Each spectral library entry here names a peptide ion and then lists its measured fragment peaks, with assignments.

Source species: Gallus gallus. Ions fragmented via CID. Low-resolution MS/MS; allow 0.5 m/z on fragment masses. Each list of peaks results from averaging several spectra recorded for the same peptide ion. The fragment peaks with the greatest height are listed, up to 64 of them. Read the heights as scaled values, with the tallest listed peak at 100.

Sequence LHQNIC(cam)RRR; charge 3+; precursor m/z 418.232
190.20 , 6;
232.20 , 16;
233.30 , 2;
246.80 , 4;
251.10 , 4 [b2];
258.90 , 2;
279.00 , 2;
324.40 , 8 [y4^2];
330.30 , 2;
358.30 , 2;
366.00 , 2;
366.80 , 4;
367.50 , 2;
372.10 , 4;
379.30 , 100 [b3];
380.50 , 31;
382.10 , 2;
384.30 , 2;
387.20 , 2;
388.90 , 2;
391.20 , 2;
393.20 , 4;
394.70 , 2;
396.60 , 4;
398.30 , 2;
399.30 , 4;
400.30 , 6;
401.70 , 2;
403.30 , 6;
406.00 , 3;
406.60 , 2;
408.80 , 2;
423.30 , 3;
437.50 , 12 [y6^2];
438.00 , 3;
464.90 , 4;
478.50 , 2;
486.80 , 7;
487.30 , 13 [y3];
488.40 , 2 [y3 iso1];
492.60 , 30;
493.40 , 5;
496.90 , 2;
510.10 , 4;
510.70 , 11;
511.40 , 3;
518.20 , 3;
539.40 , 2;
552.00 , 3;
555.50 , 2;
560.90 , 20;
561.50 , 13;
569.30 , 4;
570.90 , 2;
645.40 , 2;
646.60 , 7;
647.20 , 22 [y4];
648.30 , 5 [y4 iso1];
758.40 , 4;
759.30 , 9;
760.40 , 36 [y5];
761.30 , 8 [y5 iso1];
872.30 , 2;
873.40 , 7
Est. probability: 0.90

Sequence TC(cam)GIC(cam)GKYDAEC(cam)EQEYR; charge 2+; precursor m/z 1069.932
338.20 , 15 [y2];
595.30 , 19 [y4];
631.30 , 7 [b6-H2O];
724.30 , 10 [y5];
777.30 , 11 [b7];
845.70 , 9;
854.60 , 38 [y13^2];
855.40 , 9;
867.30 , 6 [y6-NH3];
884.30 , 51 [y6];
885.40 , 19 [y6 iso1];
911.10 , 10 [y14^2];
922.30 , 22 [b8-H2O];
923.30 , 9;
930.70 , 7;
939.60 , 57 [y15^2];
940.50 , 37;
941.20 , 8;
995.30 , 7 [y7-H2O];
1013.30 , 26 [y7];
1014.40 , 10 [y7 iso1];
1015.60 , 18;
1016.60 , 6;
1019.50 , 11 [y16^2];
1020.20 , 7;
1024.60 , 36;
1025.50 , 10;
1039.10 , 6;
1043.60 , 14;
1048.20 , 39;
1049.10 , 16;
1052.30 , 21;
1053.10 , 19;
1055.30 , 63 [b9];
1056.30 , 27 [b9 iso1];
1057.30 , 8;
1061.20 , 7;
1084.40 , 21 [y8];
1085.40 , 11 [y8 iso1];
1126.40 , 8 [b10];
1199.30 , 63 [y9];
1200.30 , 31 [y9 iso1];
1201.40 , 9;
1255.30 , 19 [b11];
1256.40 , 9 [b11 iso1];
1362.40 , 100 [y10];
1363.40 , 58 [y10 iso1];
1364.40 , 17;
1422.60 , 14;
1490.50 , 14 [y11];
1491.50 , 9 [y11 iso1];
1544.30 , 12 [b13];
1545.40 , 8 [b13 iso1];
1547.50 , 43 [y12];
1548.50 , 28 [y12 iso1];
1549.50 , 10;
1690.50 , 9 [y13-NH3];
1691.60 , 8 [y13-NH3 iso1];
1707.50 , 23 [y13];
1708.60 , 17 [y13 iso1];
1709.60 , 7;
1801.50 , 16 [b15];
1802.50 , 12 [b15 iso1];
1964.60 , 7 [b16]
Est. probability: 0.99

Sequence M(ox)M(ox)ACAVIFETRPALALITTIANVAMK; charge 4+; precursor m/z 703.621
278.20 , 18 [y2];
562.30 , 31 [y5];
615.90 , 13;
622.00 , 10;
625.30 , 8;
633.40 , 100 [y6];
634.30 , 35 [y6 iso1];
643.40 , 13 [b11^2];
649.70 , 19;
655.60 , 12;
671.40 , 21;
676.10 , 9;
677.30 , 62;
678.30 , 16;
681.90 , 8;
683.10 , 34;
684.00 , 16;
685.40 , 13;
686.10 , 11;
688.40 , 8;
689.10 , 13;
690.30 , 86;
691.30 , 10;
715.10 , 47 [y14^2];
716.10 , 10;
721.10 , 37;
727.00 , 15;
730.20 , 8;
744.90 , 27;
746.20 , 33 [y7];
747.50 , 8;
750.70 , 21;
810.40 , 21;
810.90 , 9;
815.90 , 36;
821.80 , 30;
822.30 , 13;
833.70 , 11;
838.70 , 18;
839.60 , 59;
844.30 , 18;
845.50 , 80;
846.70 , 16;
847.40 , 19 [y8];
848.30 , 10 [y8 iso1];
858.00 , 9;
867.00 , 32 [b16-H2O^2];
867.90 , 9;
875.00 , 9;
876.40 , 12 [b16^2];
882.80 , 10;
883.40 , 9;
889.00 , 11 [y25^3];
889.60 , 9;
923.50 , 19 [b17-H2O^2];
932.40 , 8 [b17^2];
948.50 , 14 [y9];
973.70 , 8;
1006.60 , 11;
1015.30 , 15;
1016.00 , 11;
1024.30 , 8;
1258.90 , 18;
1267.50 , 8
Est. probability: 0.98

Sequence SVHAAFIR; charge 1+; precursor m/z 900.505
262.20 , 6;
276.20 , 3;
280.20 , 4;
288.20 , 5;
306.20 , 18;
324.20 , 14 [b3];
336.30 , 5;
367.30 , 4;
377.30 , 7;
395.20 , 27 [b4];
396.30 , 5 [b4 iso1];
407.30 , 4;
427.30 , 9;
435.40 , 4;
438.30 , 6;
448.30 , 25 [b5-H2O];
449.30 , 5 [b5-H2O iso1];
466.30 , 51 [b5];
467.30 , 9 [b5 iso1];
506.40 , 7;
512.40 , 3;
540.30 , 15;
541.40 , 4;
542.20 , 5;
560.40 , 5;
567.30 , 6;
568.30 , 6;
577.40 , 12 [y5];
578.40 , 5 [y5 iso1];
585.30 , 16 [a6];
586.40 , 4;
595.30 , 46 [b6-H2O];
596.40 , 11 [b6-H2O iso1];
613.30 , 100 [b6];
614.40 , 24 [b6 iso1];
654.40 , 7;
655.40 , 5;
680.40 , 6;
681.40 , 5;
697.50 , 13;
698.40 , 17 [a7];
699.40 , 4;
708.40 , 28 [b7-H2O];
709.40 , 9 [b7-H2O iso1];
714.50 , 8 [y6];
726.40 , 85 [b7];
727.40 , 23 [b7 iso1];
743.40 , 3;
744.30 , 7;
835.50 , 7;
836.60 , 5;
840.40 , 19;
841.50 , 6;
847.40 , 3;
854.50 , 3;
857.40 , 9;
858.50 , 3;
865.50 , 14;
866.50 , 9;
870.50 , 25;
871.60 , 9;
882.50 , 46 [precursor-H2O];
883.50 , 61 [precursor-NH3];
884.50 , 15
Est. probability: 0.99

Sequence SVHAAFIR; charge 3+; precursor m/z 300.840
110.10 , 1;
120.10 , 10 [imm(F)];
143.10 , 1;
144.60 , 2;
159.20 , 15 [a2];
160.10 , 1;
173.10 , 26;
175.20 , 11 [y1];
187.10 , 5 [b2];
189.30 , 1;
197.90 , 2;
201.10 , 33;
209.10 , 1;
210.80 , 8;
211.20 , 2;
213.20 , 1;
218.30 , 31 [y3^2];
219.70 , 52;
220.50 , 3;
224.70 , 10 [b5-H2O^2];
225.30 , 2;
233.70 , 41 [b5^2];
237.20 , 2;
239.90 , 2;
245.20 , 1;
253.70 , 5 [y4^2];
259.80 , 16;
270.70 , 2;
272.10 , 2;
275.60 , 2;
280.10 , 4;
283.10 , 19;
284.50 , 17;
285.30 , 2;
288.30 , 68 [y2];
289.30 , 10;
292.10 , 3;
293.20 , 58;
295.00 , 6;
306.20 , 3 [b3-H2O];
307.20 , 2;
314.20 , 1;
324.30 , 5 [b3];
349.90 , 5;
357.80 , 83 [y6^2];
358.90 , 5;
363.90 , 1;
377.30 , 5;
389.80 , 2;
395.30 , 5 [b4];
401.30 , 100;
407.50 , 40 [y7^2];
408.40 , 4;
412.30 , 2;
435.30 , 62 [y3];
436.40 , 12 [y3 iso1];
448.30 , 12 [b5-H2O];
449.30 , 2 [b5-H2O iso1];
466.30 , 16 [b5];
467.30 , 3 [b5 iso1];
506.40 , 4 [y4];
577.40 , 3 [y5];
595.40 , 2;
613.40 , 4 [b6]
Est. probability: 0.99

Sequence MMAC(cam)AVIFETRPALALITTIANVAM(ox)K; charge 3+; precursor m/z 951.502
365.30 , 17 [y3];
464.40 , 12 [y4];
578.50 , 55 [y5];
579.40 , 13 [y5 iso1];
585.50 , 16;
649.50 , 100 [y6];
650.50 , 20 [y6 iso1];
762.70 , 39 [y7];
763.60 , 12 [y7 iso1];
832.30 , 20 [b15^2];
850.20 , 12 [y16^2];
863.70 , 32 [y8];
879.90 , 18;
888.60 , 45 [b16^2];
889.40 , 15;
900.80 , 14 [y17^2];
928.70 , 14;
930.00 , 27;
930.70 , 30;
931.10 , 13;
933.40 , 21;
934.50 , 17;
936.10 , 18;
936.80 , 15;
939.40 , 19;
995.80 , 21 [b18^2];
1015.90 , 22;
1016.50 , 38;
1028.20 , 37;
1028.80 , 19;
1030.70 , 20;
1037.50 , 32;
1038.20 , 16;
1046.30 , 14 [b19^2];
1063.60 , 12;
1077.80 , 21 [y10];
1084.60 , 22;
1085.10 , 29;
1093.80 , 85 [b20-H2O^2];
1094.40 , 43;
1095.50 , 20;
1102.50 , 20;
1103.00 , 21 [b20^2];
1119.80 , 13;
1129.30 , 34 [b21-H2O^2];
1129.60 , 32;
1138.30 , 58 [b21^2];
1139.70 , 15;
1195.50 , 24 [b22^2];
1236.20 , 16;
1245.10 , 83 [b23^2];
1246.00 , 31;
1246.80 , 12;
1271.20 , 19;
1271.80 , 18;
1280.60 , 54 [b24^2];
1281.50 , 25;
1310.60 , 17;
1310.90 , 22 [b11];
1345.10 , 21 [b25-H2O^2];
1345.70 , 13;
1353.90 , 80 [b25^2];
1354.30 , 81;
1355.50 , 15
Est. probability: 0.99